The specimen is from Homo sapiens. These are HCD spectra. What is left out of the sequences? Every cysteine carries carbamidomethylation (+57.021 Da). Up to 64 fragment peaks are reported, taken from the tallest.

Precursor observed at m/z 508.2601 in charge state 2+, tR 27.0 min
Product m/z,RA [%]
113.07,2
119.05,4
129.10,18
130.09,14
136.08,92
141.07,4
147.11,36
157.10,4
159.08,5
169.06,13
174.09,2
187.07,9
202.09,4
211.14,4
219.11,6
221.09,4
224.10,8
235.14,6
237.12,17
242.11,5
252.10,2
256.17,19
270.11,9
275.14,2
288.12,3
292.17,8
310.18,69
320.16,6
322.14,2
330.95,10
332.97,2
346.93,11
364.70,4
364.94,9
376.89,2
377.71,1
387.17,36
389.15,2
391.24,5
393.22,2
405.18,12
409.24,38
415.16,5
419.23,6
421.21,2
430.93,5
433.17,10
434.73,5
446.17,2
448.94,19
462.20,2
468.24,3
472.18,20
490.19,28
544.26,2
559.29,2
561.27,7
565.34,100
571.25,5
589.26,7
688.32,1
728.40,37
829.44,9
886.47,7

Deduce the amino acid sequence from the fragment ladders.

The 2+ precursor at m/z 508.2601 corresponds to a neutral mass of 1014.506 Da.

y fragments, read from the C-terminus, starting with one water and one proton (19.018):
y1 147.11: +128.09 = K
y2 310.18: +163.07 = Y
y3 409.24: +99.06 = V
y ion 565.34: +156.10 = possibly R, or G + V
y ion 728.40: +163.06 = Y
y ion 829.44: +101.04 = T
y ion 886.47: +57.03 = G
Step from the final y ion to the whole peptide (MH+): 129.04 = E

b fragments, read from the N-terminus, starting with one proton (1.007):
b ion 187.07: +186.06 = possibly W, or A + D, or E + G
b ion 288.12: +101.05 = T

What the steps support is EGTY(156.10 Da)VYK; they leave the rest open.

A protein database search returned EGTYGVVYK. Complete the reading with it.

156.10: GV, 156.090 by calculation
The peptide's calculated mass is 1014.502 Da.

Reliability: very strong
Annotation: 129.10 [y1-18], 130.09 [y1-17], 136.08 [Y immonium], 147.11 [y1], 157.10 [internal GV], 159.08 [a2], 169.06 [b2-18], 187.07 [b2], 221.09 [internal YG], 256.17 [internal GVV], 270.11 [b3-18], 288.12 [b3], 292.17 [y2-18], 310.18 [y2], 320.16 [internal YGV], 322.14 [internal GTY], 364.70 [y6(2+)], 391.24 [y3-18], 409.24 [y3], 419.23 [internal YGVV], 421.21 [internal TYGV], 433.17 [b4-18], 434.73 [y8-18(2+)], 490.19 [b5-18], 565.34 [y5], 589.26 [b6-18], 688.32 [b7-18], 728.40 [y6], 829.44 [y7], 886.47 [y8]